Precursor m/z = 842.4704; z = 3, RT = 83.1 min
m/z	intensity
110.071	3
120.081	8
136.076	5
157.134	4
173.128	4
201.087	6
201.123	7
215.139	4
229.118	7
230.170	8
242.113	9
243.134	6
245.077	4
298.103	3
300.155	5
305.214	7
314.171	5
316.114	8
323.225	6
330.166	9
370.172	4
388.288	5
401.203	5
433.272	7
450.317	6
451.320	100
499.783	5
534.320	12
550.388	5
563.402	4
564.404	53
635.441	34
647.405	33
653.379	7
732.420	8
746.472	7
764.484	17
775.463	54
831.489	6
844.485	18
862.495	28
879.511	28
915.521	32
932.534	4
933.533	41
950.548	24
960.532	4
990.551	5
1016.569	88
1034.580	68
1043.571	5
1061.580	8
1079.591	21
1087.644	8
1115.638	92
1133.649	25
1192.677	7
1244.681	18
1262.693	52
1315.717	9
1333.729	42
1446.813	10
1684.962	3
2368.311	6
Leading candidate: [TMTpro]-QTLQSATVEAIEADEAIK[TMTpro]
Estimated probability: 99%
Molecular formula: C97[13C]14H187N23[15N]4O38; Error: +0.5 ppm; Intensity explained: 89%; Bonds covered: 17 of 17; Protein: Protein phosphatase 3 catalytic subunit alpha (Ppp3ca, P63329); Location: 442-459; Precursor neutral mass: 2524.389 Da
Annotation:
110.071	3	n/a
120.081	8	n/a
136.076	5	n/a
157.134	4	n/a
173.128	4	int TV-28
201.087	6	int EA
201.123	7	int TV
215.139	4	int TL
229.118	7	int VE
230.170	8	n/a
242.113	9	n/a
243.134	6	int IE
245.077	4	int DE
298.103	3	int EAD-18
300.155	5	int VEA
305.214	7	intact tag
314.171	5	int EAI
316.114	8	int EAD
323.225	6	n/a
330.166	9	int TVE
370.172	4	n/a
388.288	5	n/a
401.203	5	int ATVE
433.272	7	b1
450.317	6	n/a
451.320	100	y1
499.783	5	n/a
534.320	12	b2
550.388	5	n/a
563.402	4	n/a
564.404	53	y2
635.441	34	y3
647.405	33	b3
653.379	7	n/a
732.420	8	n/a
746.472	7	y4-18
764.484	17	y4
775.463	54	b4
831.489	6	n/a
844.485	18	b5-18
862.495	28	b5
879.511	28	y5
915.521	32	b6-18
932.534	4	y6-18
933.533	41	b6
950.548	24	y6
960.532	4	n/a
990.551	5	n/a
1016.569	88	b7-18
1034.580	68	b7
1043.571	5	n/a
1061.580	8	y7-18
1079.591	21	y7
1087.644	8	n/a
1115.638	92	b8-18
1133.649	25	b8
1192.677	7	y8
1244.681	18	b9-18
1262.693	52	b9
1315.717	9	b10-18
1333.729	42	b10
1446.813	10	b11
1684.962	3	n/a
2368.311	6	n/a

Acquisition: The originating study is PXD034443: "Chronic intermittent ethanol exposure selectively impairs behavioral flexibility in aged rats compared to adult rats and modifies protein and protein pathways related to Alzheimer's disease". Organism of origin: Rattus norvegicus. The sample: material: hippocampus; time: young adult (8 weeks old at start); tmt mix: ethanol gavage and water gavage rats; fraction: 19. Protease for the digest: trypsin. The instrument in this experiment was Q Exactive HF.